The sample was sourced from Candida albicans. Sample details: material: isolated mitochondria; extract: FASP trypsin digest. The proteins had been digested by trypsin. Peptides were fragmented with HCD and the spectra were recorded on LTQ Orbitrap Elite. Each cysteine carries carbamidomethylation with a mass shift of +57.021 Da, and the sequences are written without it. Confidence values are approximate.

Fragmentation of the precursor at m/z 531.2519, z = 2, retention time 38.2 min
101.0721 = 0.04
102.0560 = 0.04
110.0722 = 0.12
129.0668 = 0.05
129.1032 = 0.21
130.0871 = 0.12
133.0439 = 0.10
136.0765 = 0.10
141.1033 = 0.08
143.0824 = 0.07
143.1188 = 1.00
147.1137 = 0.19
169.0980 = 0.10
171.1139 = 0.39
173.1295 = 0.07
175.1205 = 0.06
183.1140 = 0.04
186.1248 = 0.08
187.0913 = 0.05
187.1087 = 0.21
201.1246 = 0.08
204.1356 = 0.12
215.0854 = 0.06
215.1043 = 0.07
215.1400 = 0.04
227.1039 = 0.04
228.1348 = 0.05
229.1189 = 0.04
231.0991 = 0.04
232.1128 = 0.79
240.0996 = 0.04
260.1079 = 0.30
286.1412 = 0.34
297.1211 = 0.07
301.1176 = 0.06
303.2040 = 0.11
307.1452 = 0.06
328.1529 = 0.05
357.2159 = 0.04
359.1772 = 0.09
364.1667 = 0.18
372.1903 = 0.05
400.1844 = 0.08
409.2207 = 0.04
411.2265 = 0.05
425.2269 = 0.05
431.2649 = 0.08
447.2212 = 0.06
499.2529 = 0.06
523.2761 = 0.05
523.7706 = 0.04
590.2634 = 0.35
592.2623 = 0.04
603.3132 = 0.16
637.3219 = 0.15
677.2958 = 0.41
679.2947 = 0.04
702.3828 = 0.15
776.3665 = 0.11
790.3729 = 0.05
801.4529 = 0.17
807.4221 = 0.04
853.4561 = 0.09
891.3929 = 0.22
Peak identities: 147.1137 y1, 307.1452 y2, 364.1667 y3, 590.2634 y5, 677.2958 y6, 776.3665 y7, 891.3929 y8, 171.1139 b2, 286.1412 b3, 129.1032 y1-H2O, 130.0871 y1-NH3, 143.1188 a2, 169.0980 VS-H2O internal, 187.1087 VS internal, 201.1246 LD-CO internal, 215.1043 DV internal, 227.1039 PE internal, 229.1189 LD internal, 102.0560 E immonium, 133.0439 C(cam) immonium
ID: GLDVSPEGCK (99%)
Chemical formula: C43H72N12O17S
Calculated monoisotopic mass: 1060.4859 Da
Explained intensity: 51%
Bonds covered: 7 of 9
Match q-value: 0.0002
Protein's organism: Candida albicans
Precursor neutral mass: 1060.489 Da
Order not shown by the fragments: G1-L2, P6-E7
Likely also present: CVVVGDGAVGK, 2+, precursor 530.78. Ions: 204.1356 y2, 260.1079 b2, 303.2040 y3, 359.1772 b3, 431.2649 y5, 603.3132 y7, 702.3828 y8, 801.4529 y9